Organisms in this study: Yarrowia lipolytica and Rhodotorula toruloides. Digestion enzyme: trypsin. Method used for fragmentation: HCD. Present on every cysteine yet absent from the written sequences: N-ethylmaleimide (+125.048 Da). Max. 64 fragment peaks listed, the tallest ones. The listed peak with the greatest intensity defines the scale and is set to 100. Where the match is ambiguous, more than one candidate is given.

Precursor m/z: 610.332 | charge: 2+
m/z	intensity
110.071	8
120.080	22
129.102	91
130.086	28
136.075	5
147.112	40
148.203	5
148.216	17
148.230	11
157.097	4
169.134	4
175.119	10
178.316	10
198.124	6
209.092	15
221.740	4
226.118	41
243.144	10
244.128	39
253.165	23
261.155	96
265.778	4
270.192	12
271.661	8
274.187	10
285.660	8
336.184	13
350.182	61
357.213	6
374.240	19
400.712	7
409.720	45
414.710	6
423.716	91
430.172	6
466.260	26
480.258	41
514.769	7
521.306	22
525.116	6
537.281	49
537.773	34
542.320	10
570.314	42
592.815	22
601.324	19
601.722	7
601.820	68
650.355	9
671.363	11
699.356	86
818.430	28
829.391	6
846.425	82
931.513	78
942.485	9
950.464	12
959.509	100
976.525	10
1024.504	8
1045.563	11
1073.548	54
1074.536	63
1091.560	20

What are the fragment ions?
y1: 147.112
y2: 261.155
y3: 374.240
y4: 521.306
y5: 650.355
y7: 950.464
b2: 270.192
b4: 570.314
b4²⁺: 285.660
b5: 699.356
b5²⁺: 350.182
b6: 846.425
b6²⁺: 423.716
b7: 959.509
b7²⁺: 480.258
b8: 1073.548
b8²⁺: 537.281
y1-H2O: 129.102
y1-NH3: 130.086
y2-H2O: 243.144
y2-NH3: 244.128
y3-NH3: 357.213
b2-NH3: 253.165
b6-NH3: 829.391
b6-H2O²⁺: 414.710
b7-NH3: 942.485
a4: 542.320
a5: 671.363
a6: 818.430
a7: 931.513
a8: 1045.563
precursor-H2O²⁺: 601.324
precursor-NH3²⁺: 601.820
internal-YHE: 430.172
Imm-H: 110.071
Imm-F: 120.080
Imm-Y: 136.075

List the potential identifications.
LRYHEFLNK
How sure: very strong, 99%